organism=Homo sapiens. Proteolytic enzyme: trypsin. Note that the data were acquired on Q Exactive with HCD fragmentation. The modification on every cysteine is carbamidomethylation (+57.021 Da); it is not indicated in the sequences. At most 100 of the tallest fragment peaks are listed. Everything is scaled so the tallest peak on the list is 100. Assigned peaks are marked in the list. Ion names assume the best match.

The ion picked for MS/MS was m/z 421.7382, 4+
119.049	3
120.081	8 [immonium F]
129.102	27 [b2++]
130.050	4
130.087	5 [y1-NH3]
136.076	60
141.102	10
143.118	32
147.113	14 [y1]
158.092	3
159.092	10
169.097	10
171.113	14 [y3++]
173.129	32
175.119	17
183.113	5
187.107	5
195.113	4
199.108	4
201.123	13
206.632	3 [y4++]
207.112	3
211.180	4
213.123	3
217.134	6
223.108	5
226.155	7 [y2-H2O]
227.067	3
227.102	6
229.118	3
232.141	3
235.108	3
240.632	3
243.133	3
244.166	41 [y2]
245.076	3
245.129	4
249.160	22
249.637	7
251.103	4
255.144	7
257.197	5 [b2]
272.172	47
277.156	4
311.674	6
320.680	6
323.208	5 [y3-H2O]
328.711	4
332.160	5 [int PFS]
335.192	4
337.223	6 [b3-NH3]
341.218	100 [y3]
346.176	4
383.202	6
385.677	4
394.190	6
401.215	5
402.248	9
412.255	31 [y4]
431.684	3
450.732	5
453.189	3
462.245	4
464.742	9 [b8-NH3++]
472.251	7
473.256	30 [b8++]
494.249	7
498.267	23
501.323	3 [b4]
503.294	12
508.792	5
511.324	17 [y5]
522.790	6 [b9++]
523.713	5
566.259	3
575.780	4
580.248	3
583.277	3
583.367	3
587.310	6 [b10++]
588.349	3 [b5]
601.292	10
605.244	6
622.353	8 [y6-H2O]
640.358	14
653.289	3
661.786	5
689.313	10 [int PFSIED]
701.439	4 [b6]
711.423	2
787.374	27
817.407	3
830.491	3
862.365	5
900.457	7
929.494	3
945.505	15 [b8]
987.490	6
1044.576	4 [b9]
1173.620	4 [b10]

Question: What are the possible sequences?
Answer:
- KKPFSIEDVEVAPPK (very strong, 99%)

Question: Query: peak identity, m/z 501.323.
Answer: Ion: b4. m/z: 501.323. Corresponds to the first 4 residues (KKPF), charge 1+.

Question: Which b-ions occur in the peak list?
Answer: b2, b4, b5, b6, b8, b9 and b10.